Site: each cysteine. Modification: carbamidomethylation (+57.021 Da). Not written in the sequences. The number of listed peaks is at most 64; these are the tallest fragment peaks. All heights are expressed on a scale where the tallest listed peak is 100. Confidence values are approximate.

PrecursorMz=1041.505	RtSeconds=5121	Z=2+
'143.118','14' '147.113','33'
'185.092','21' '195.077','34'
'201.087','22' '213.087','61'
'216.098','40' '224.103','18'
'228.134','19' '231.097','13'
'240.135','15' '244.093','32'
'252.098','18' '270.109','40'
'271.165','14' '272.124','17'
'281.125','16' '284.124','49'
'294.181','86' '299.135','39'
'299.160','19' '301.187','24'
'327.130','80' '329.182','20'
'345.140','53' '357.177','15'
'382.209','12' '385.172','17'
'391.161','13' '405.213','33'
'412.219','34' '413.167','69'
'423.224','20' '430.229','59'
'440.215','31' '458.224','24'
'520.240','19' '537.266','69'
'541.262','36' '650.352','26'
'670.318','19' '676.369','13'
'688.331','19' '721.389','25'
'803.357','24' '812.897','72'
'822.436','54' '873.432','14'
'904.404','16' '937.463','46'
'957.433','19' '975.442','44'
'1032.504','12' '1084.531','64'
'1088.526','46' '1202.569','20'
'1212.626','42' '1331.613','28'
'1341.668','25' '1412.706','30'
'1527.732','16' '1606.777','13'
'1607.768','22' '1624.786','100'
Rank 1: ETGGLPDAEKFDTAINEFK - confident
Modified residues: none; Chemical formula: C92H140N22O33; Monoisotopic mass: 2080.9953 Da; Share of listed intensity explained: 73%; Protein match: ATP synthase subunit alpha (atpA, P63675); Location: 477-495; Protein's organism: Staphylococcus aureus; Observed mass: 2080.995 Da; Order taken from the database: E1-T2
Identified fragments: y1 at 147.11; internal-AE at 201.09; b2-H2O at 213.09; internal-TGG at 216.10; internal-IN at 228.13; b2 at 231.10; internal-NE at 244.09; b3-H2O at 270.11; internal-PDA at 284.12; y2 at 294.18; b4-H2O at 327.13; internal-AEK at 329.18; b4 at 345.14; internal-INE at 357.18; internal-NEF at 391.16; y3-H2O at 405.21; internal-PDAE at 413.17; y3 at 423.22; a5 at 430.23; b5-H2O at 440.22; b5 at 458.22; y4-NH3 at 520.24; y4 at 537.27; internal-PDAEK at 541.26; y5 at 650.35; internal-PDAEKF at 688.33; y6 at 721.39; y14^2 at 812.90; y7 at 822.44; y8 at 937.46; precursor-H2O^2 at 1032.50; y9 at 1084.53; y10 at 1212.63; y11 at 1341.67; y12 at 1412.71; y13 at 1527.73; y14-H2O at 1606.78; y14-NH3 at 1607.77; y14 at 1624.79

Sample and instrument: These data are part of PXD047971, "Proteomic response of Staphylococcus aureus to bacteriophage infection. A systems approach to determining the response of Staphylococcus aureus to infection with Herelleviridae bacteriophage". The sample derives from Staphylococcus aureus. Conditions of this sample: strain: SA191REV (sequence type 239); material: cells; medium: LB. Protease used: trypsin. Measurements were performed with Q Exactive HF as the instrument.